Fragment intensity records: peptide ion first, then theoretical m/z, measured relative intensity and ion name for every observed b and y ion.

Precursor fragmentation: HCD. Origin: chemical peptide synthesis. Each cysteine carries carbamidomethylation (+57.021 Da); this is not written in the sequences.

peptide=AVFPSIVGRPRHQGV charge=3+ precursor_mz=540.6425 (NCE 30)
> 171.113: 13 <b(2)+>
> 318.181: 3 <b(3)+>
> 453.754: 1 <y(8)++>
> 503.289: 3 <y(9)++>
> 559.831: 4 <y(10)++>
> 603.347: 20 <y(11)++>
> 651.873: 100 <y(12)++>
> 693.379: 1 <y(6)+>
> 725.407: 60 <y(13)++>
> 774.942: 1 <y(14)++>

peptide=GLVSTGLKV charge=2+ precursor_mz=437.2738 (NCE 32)
> 118.086: 9 <y(1)+>
> 171.113: 53 <b(2)+>
> 246.181: 70 <y(2)+>
> 259.171: 1 <y(5)++>
> 270.181: 10 <b(3)+>
> 357.213: 5 <b(4)+>
> 359.265: 5 <y(3)+>
> 416.287: 12 <y(4)+>
> 458.261: 8 <b(5)+>
> 517.334: 29 <y(5)+>
> 604.366: 100 <y(6)+>
> 703.435: 64 <y(7)+>

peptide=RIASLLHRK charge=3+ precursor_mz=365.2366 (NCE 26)
> 147.113: 7 <y(1)+>
> 220.640: 24 <y(3)++>
> 270.192: 4 <b(2)+>
> 277.182: 25 <y(4)++>
> 303.214: 11 <y(2)+>
> 333.724: 3 <y(5)++>
> 341.230: 11 <b(3)+>
> 377.240: 2 <y(6)++>
> 428.262: 72 <b(4)+>
> 440.273: 100 <y(3)+>
> 474.299: 4 <b(8)++>
> 541.346: 95 <b(5)+>
> 553.357: 50 <y(4)+>
> 654.430: 13 <b(6)+>
> 666.441: 4 <y(5)+>
> 753.473: 3 <y(6)+>
> 824.510: 3 <y(7)+>

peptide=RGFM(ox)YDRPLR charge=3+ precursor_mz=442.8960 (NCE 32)
> 175.119: 54 <y(1)+>
> 193.132: 10 <y(3)++>
> 214.130: 4 <b(2)+>
> 254.620: 4 <b(4)++>
> 271.182: 100 <y(4)++>
> 288.203: 6 <y(2)+>
> 328.696: 6 <y(5)++>
> 361.198: 40 <b(3)+>
> 385.256: 84 <y(3)+>
> 410.227: 10 <y(6)++>
> 471.716: 7 <b(7)++>
> 508.234: 21 <b(4)+>
> 541.357: 4 <y(4)+>
> 576.785: 7 <b(9)++>
> 585.790: 19 <y(9)++>
> 671.297: 4 <b(5)+>
> 786.324: 7 <b(6)+>